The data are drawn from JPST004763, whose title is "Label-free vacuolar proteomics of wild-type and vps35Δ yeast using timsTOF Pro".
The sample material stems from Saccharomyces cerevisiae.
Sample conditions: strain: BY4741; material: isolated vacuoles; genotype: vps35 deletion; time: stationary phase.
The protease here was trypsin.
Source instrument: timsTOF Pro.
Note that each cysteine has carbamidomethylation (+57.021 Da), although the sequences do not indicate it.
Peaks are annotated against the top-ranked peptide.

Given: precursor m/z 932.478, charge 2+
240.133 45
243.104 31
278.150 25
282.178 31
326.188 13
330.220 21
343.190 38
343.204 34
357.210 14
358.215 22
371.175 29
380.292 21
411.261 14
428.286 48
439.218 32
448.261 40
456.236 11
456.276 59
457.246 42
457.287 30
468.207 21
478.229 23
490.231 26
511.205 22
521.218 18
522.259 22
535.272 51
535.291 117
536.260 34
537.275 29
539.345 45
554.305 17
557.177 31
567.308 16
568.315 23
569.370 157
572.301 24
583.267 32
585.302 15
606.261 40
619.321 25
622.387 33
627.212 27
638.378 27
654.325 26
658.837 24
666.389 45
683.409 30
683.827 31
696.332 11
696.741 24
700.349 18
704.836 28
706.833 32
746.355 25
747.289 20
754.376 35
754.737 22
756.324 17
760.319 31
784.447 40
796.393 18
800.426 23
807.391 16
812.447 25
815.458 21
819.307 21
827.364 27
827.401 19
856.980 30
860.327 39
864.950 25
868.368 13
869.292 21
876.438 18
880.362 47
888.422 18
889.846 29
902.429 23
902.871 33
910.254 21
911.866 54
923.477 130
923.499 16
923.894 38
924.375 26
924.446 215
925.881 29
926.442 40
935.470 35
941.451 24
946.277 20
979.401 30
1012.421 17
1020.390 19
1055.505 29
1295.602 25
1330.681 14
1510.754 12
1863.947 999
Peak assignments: {"240.133": "b3-H2O", "278.150": "y2", "357.210": "b4", "428.286": "a5", "448.261": "y4", "456.276": "b5", "535.291": "y5", "569.370": "b6", "666.389": "b7-NH3", "683.409": "b7", "696.332": "y12-NH3++", "704.836": "y12++", "754.376": "y13++", "812.447": "b8", "827.401": "y7", "923.477": "p-H2O++", "924.446": "y8", "1295.602": "y11", "1863.947": "p"}
Peptide: LSGVVLNEQPEYSAVMK
Confidence in the match: confident, 99%
Competing matches: nothing close
PTMs: none
Calculated monoisotopic mass: 1862.9448 Da
Backbone bonds with an ion: 10 of 16
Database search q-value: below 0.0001
Protein match: Alcohol O-acetyltransferase 1 (ATF1, P40353)
Position in protein: 117-133
Organism: Saccharomyces cerevisiae
Observed mass: 1862.941 Da